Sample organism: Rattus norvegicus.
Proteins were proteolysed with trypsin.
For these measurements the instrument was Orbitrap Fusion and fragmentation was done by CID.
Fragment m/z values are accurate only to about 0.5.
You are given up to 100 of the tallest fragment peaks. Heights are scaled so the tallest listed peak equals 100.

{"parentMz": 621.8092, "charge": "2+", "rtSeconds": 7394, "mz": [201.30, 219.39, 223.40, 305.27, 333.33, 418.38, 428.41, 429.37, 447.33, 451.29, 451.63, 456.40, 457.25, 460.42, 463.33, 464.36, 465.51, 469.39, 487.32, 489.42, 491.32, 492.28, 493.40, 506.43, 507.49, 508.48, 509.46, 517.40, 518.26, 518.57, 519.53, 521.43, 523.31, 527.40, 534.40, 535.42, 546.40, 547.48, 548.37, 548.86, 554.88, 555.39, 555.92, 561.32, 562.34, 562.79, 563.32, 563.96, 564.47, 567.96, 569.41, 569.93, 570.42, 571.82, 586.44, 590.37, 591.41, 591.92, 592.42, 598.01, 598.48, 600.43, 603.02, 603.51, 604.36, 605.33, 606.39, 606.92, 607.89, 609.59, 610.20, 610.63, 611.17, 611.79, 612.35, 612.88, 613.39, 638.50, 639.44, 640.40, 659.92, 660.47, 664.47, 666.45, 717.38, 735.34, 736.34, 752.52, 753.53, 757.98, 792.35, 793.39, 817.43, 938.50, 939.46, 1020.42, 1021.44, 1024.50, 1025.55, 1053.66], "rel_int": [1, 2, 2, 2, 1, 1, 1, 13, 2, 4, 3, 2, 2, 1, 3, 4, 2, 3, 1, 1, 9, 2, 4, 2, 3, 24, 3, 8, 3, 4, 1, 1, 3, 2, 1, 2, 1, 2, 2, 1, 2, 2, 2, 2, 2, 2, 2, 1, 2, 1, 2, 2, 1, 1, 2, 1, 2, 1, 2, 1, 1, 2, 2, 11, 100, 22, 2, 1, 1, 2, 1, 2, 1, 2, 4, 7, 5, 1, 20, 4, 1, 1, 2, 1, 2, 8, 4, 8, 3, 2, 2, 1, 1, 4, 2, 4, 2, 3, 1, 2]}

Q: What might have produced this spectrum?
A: (ac)-M(ox)DWLMGK(itraq8)
Match confidence: confident, 99%

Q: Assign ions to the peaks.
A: 604.36 = b4; 508.48 = y2; 605.33 = b4 iso1; 639.44 = y3; 491.32 = b3; 735.34 = b5; 752.52 = y4; 612.88 = p-H2O^2+; 640.40 = y3 iso1; 938.50 = y5; 451.29 = y1; 736.34 = b5 iso1; 463.33 = a3; 509.46 = y2 iso1; 753.53 = y4 iso1; 527.40 = y6^2+; 792.35 = b6; 492.28 = b3 iso1; 305.27 = b2; 586.44 = b4-H2O; 939.46 = y5 iso1; 793.39 = b6 iso1

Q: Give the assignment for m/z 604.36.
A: The peak at m/z 604.36 is assigned to b4, which represents the first 4 residues (MDWL), charge 1+.

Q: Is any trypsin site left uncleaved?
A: None were missed.

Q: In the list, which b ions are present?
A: b2, b3, b4, b5 and b6.